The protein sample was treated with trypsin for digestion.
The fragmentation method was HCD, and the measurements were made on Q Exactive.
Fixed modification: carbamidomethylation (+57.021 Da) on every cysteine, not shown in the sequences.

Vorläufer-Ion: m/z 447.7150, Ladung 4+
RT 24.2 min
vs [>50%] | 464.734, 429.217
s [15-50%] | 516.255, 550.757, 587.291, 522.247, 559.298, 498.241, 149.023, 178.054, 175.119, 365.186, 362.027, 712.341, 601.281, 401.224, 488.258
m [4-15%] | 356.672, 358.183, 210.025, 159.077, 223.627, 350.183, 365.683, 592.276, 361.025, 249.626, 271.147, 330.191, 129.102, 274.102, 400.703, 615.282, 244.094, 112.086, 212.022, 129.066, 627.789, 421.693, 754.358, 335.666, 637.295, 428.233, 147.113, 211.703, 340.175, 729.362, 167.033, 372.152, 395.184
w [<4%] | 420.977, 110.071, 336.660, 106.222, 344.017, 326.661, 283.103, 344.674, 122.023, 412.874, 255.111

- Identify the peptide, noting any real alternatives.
  RGGSASATGDAGAPADRDR
Estimated confidence: 99%
Other possibilities: none close

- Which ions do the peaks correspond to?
  112.086: immonium R-17, 129.066: int. AG, 159.077: int. SA, 175.119: y1, 223.627: y3^2, 244.094: int. GDA, 249.626: b6-18^2, 271.147: b3, 274.102: int. TGD, 330.191: a4, 335.666: b8-18^2, 340.175: b4-18, 344.674: b8^2, 356.672: y6-17^2, 358.183: b4, 365.186: y6^2, 400.703: y7^2, 401.224: a5, 421.693: b10-18^2, 428.233: y3-18, 429.217: b5, 464.734: y9^2, 488.258: a6, 498.241: b6-18, 516.255: b6, 522.247: y10^2, 550.757: y11^2, 559.298: a7, 587.291: b7, 592.276: y12-18^2, 601.281: y12^2, 615.282: y5-17, 627.789: y13-18^2, 712.341: y6-17, 729.362: y6